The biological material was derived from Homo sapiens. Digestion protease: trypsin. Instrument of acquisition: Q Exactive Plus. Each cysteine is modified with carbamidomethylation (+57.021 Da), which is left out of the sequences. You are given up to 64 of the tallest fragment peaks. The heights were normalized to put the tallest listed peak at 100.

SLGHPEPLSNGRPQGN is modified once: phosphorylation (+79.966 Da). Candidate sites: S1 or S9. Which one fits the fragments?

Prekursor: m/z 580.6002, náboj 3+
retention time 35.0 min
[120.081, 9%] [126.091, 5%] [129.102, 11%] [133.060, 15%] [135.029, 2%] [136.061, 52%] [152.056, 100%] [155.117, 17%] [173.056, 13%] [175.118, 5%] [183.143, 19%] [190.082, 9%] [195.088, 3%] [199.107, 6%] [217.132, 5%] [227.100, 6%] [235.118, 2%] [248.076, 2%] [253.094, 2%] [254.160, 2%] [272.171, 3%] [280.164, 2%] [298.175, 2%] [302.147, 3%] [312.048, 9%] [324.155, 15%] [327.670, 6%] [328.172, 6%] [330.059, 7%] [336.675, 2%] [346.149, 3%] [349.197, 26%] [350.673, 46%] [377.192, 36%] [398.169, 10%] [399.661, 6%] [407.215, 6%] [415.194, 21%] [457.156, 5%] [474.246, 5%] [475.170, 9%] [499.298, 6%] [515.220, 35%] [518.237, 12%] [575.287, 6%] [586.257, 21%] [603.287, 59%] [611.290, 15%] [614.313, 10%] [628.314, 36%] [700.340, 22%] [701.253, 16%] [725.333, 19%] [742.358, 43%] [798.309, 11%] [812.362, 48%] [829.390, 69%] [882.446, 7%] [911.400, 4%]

Putting the modification on S1 matches b4 at 475.170, b7 at 798.309 and y8 at 829.390; putting it on S9 does not. S1 carries the modification: S(+79.97)LGHPEPLSNGRPQGN.

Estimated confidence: confident, 99%
Peak assignments:
* 133.060 = y1
* 173.056 = y2-NH3
* 190.082 = y2
* 195.088 = GH internal
* 235.118 = HP internal
* 253.094 = a2
* 254.160 = RP internal
* 280.164 = PLS-H2O internal
* 298.175 = PLS internal
* 302.147 = b6-H3PO4^2
* 324.155 = PEP internal
* 328.172 = NGR internal
* 350.673 = b7-H3PO4^2
* 377.192 = b4-H3PO4
* 398.169 = y4-NH3
* 399.661 = b7^2
* 407.215 = b8-H3PO4^2
* 415.194 = y4
* 457.156 = b4-H2O
* 474.246 = b5-H3PO4
* 475.170 = b4
* 603.287 = b6-H3PO4
* 611.290 = y6-NH3
* 614.313 = b12-H3PO4^2
* 628.314 = y6
* 700.340 = b7-H3PO4
* 725.333 = y7-NH3
* 742.358 = y7
* 798.309 = b7
* 812.362 = y8-NH3
* 829.390 = y8
* 911.400 = b8